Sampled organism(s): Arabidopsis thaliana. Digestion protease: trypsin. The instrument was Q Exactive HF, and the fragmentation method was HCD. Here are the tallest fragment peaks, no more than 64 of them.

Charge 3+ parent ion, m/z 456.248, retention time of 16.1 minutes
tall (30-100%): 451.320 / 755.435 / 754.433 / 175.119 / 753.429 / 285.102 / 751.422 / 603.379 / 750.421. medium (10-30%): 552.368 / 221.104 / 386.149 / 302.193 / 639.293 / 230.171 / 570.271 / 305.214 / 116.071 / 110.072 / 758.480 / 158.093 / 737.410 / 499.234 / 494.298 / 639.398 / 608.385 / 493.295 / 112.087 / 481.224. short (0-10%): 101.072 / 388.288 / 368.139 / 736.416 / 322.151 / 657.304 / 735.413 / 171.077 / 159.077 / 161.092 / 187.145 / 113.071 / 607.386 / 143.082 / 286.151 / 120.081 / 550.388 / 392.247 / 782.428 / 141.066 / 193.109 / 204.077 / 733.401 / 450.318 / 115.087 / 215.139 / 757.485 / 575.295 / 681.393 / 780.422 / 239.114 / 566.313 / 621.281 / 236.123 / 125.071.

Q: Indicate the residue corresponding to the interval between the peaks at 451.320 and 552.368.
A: Observed 101.048, residue mass 101.048, matched to threonine (T).

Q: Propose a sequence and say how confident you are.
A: M(+15.99)HTLASASTK(+304.21)
Assignment confidence: almost certain, 98%
Lower-ranked matches: -

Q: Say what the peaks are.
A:
110.072: immonium H
221.104: b2-CH4SO
285.102: b2
305.214: cleaved tag
322.151: b3-CH4SO
368.139: b3-H2O
386.149: b3
451.320: y1
481.224: b4-H2O
499.234: b4
552.368: y2
570.271: b5
639.293: b6-H2O
639.398: y3
657.304: b6

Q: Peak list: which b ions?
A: b2, b3, b4, b5 and b6.

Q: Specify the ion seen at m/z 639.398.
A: Assignment for m/z 639.398: y3, i.e. the last 3 residues (STK), charge 1+.

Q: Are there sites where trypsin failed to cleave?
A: No, none.